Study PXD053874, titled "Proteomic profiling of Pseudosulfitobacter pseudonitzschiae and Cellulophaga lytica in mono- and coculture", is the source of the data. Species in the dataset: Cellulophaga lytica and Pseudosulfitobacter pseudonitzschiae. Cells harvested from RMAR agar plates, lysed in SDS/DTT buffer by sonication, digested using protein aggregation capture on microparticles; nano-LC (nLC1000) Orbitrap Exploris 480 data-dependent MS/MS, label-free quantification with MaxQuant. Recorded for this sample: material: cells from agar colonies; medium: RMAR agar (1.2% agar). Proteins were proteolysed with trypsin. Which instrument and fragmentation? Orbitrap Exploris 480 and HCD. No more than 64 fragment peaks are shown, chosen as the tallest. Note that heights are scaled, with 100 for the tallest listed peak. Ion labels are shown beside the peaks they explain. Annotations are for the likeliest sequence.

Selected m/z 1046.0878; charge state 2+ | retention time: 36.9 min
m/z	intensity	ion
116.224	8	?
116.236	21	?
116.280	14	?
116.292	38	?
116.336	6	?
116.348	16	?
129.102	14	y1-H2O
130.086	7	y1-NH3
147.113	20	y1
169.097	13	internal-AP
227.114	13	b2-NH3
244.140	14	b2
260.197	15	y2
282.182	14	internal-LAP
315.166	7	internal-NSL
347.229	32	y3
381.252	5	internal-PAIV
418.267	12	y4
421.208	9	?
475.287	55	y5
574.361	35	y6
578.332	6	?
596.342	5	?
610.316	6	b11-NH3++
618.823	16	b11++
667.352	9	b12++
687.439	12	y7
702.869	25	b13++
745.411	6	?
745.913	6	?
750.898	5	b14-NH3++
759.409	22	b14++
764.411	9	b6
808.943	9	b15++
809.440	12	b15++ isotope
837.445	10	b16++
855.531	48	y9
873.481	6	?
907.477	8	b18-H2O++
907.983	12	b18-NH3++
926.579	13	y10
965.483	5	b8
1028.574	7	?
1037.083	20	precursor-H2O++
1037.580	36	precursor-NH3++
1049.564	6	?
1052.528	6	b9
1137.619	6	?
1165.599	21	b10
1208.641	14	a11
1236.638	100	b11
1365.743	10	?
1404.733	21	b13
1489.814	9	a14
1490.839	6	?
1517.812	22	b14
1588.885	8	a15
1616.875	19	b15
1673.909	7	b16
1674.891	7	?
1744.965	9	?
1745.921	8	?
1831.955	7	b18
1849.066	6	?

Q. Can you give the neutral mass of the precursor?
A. 2090.161 Da = 2 × (m/z − 1.00728).

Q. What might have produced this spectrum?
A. SRPYLFSNSLAPAIVGASIK
Estimated probability: 99%

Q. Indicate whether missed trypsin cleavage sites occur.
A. No missed sites.

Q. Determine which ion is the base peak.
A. mz=1236.638; ion=b11; description=the first 11 residues (SRPYLFSNSLA), charge 1+

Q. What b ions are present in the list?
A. b2, b6, b8, b9, b10, b11, b12, b13, b14, b15, b16 and b18.